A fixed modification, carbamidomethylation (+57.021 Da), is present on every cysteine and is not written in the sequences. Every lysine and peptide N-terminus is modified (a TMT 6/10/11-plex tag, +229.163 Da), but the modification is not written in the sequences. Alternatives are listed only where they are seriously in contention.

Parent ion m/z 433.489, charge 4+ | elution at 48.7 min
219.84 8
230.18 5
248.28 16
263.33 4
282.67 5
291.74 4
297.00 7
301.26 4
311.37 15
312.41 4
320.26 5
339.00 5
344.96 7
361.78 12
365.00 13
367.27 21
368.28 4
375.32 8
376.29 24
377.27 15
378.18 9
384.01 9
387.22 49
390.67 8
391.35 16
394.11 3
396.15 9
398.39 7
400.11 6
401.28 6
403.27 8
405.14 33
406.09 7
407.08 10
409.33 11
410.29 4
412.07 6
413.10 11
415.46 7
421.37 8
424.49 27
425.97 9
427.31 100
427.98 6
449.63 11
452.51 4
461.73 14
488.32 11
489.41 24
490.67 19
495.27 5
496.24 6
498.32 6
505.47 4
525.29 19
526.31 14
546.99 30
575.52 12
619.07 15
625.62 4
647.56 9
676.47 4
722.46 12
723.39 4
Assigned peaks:
mz,ion
219.84,b2++
248.28,b3++
361.78,y6++
367.27,b1
368.28,b1 isotope
375.32,y3
488.32,y4
495.27,b3
498.32,y8++
505.47,b8++
546.99,y9++
575.52,y10++
619.07,y11++
647.56,y12++
722.46,y6
723.39,y6 isotope
Potential peptides:
#1 HAGSGPCLPHLLSR 0.99
Chemical formula: C72[13C]4H124N23[15N]O20S
Bond coverage: 9 of 13
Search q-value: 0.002
Source protein: Alpha-2-antiplasmin (SERPINF2, P08697)
Residues: 137-150
Taxon: Homo sapiens
Measured neutral mass: 1729.927 Da
Specificity: one end was not made by the enzyme

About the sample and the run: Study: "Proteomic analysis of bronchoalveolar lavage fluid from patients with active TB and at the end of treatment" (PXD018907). Species of origin: Homo sapiens. Recorded for this sample: material: bronchoalveolar lavage fluid supernatant; mixed groups: active TB pretreatment and end of treatment in one TMT set; extract: albumin and IgG depleted, C18 StageTip fractionated peptides; fraction: fraction 7. Proteins were cut into peptides with trypsin. Instrument used: Orbitrap Fusion Lumos. Fragmentation used: CID. MS2 resolution: low (0.5 m/z tolerance).